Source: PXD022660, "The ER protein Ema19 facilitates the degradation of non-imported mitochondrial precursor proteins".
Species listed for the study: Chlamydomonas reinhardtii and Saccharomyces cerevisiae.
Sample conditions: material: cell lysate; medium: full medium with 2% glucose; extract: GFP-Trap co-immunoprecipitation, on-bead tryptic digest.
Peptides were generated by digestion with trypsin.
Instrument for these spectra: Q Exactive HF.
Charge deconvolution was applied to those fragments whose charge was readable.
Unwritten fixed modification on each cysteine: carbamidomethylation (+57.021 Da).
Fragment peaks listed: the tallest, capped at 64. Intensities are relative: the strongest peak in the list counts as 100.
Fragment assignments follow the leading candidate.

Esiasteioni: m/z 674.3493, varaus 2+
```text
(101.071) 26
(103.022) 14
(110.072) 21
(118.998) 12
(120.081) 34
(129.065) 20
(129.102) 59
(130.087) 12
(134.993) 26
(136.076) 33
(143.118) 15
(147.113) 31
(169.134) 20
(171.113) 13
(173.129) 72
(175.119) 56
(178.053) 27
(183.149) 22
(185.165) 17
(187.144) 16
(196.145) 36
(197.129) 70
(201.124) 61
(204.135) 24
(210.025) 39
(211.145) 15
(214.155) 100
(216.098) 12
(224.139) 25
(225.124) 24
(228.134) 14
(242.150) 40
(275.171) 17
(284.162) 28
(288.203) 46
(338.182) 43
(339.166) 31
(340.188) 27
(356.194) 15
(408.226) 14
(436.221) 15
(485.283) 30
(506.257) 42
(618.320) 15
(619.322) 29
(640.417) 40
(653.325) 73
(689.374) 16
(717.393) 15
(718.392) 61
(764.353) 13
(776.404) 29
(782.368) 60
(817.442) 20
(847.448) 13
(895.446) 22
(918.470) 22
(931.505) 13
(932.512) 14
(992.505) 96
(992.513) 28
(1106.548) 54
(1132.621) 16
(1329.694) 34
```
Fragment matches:
101.071  a1
120.081  F immonium
129.102  y1-H2O
130.087  y1-NH3
147.113  y1
204.135  y2
214.155  a2
216.098  int SAG
224.139  b2-H2O
225.124  b2-NH3
242.150  b2
275.171  y3
338.182  b3-H2O
339.166  b3-NH3
340.188  int PLE
356.194  b3
436.221  b4-NH3
506.257  y6
653.325  y7
764.353  y8-H2O
782.368  y8
895.446  y9
992.505  y10
1106.548  y11
Proposed peptide: QINPLEFGSSAGK [high, 99%]
Calculated monoisotopic mass: 1346.6830 Da; Share of listed intensity explained: 45%; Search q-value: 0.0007; Species: Saccharomyces cerevisiae; Peptide ends: one end was not made by the enzyme; Order not shown by the fragments: Q1-I2, G8-S10